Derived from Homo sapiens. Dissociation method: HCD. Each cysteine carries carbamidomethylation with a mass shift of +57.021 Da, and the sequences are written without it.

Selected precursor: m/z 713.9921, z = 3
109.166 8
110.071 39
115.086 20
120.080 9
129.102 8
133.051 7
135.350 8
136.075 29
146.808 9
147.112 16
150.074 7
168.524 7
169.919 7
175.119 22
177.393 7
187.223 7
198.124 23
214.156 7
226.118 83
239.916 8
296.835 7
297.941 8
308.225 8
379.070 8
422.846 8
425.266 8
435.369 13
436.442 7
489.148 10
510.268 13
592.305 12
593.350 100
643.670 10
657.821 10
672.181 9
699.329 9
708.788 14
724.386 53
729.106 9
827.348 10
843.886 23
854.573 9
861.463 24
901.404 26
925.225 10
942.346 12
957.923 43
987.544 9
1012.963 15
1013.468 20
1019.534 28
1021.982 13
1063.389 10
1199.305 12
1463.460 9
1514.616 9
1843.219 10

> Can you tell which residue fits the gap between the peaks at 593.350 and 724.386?
Observed difference: 131.036. Matching residue: methionine (M). Residue mass: 131.040.

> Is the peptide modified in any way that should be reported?
Nope.

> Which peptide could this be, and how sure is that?
PQLDDEEMYSAHMPAHLR (firm, 99%)

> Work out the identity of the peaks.
y5+ at 593.35, b2+ at 226.12, y6+ at 724.39, y16++ at 957.92, immonium H at 110.07, immonium Y at 136.08, y9+ at 1019.53, y7+ at 861.46, y14++ at 843.89, a2+ at 198.12, y1+ at 175.12, y17-H2O++ iso1 at 1013.47, y17-H2O++ at 1012.96, b12++ at 708.79, y9++ at 510.27, b7+ at 827.35, internal DDEE at 489.15, y3+ at 425.27

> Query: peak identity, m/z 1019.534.
You are looking at y9+ at m/z 1019.534, which corresponds to the last 9 residues (SAHMPAHLR), charge 1+.

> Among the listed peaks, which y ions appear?
y1, y3, y5, y6, y7, y9, y14 and y16.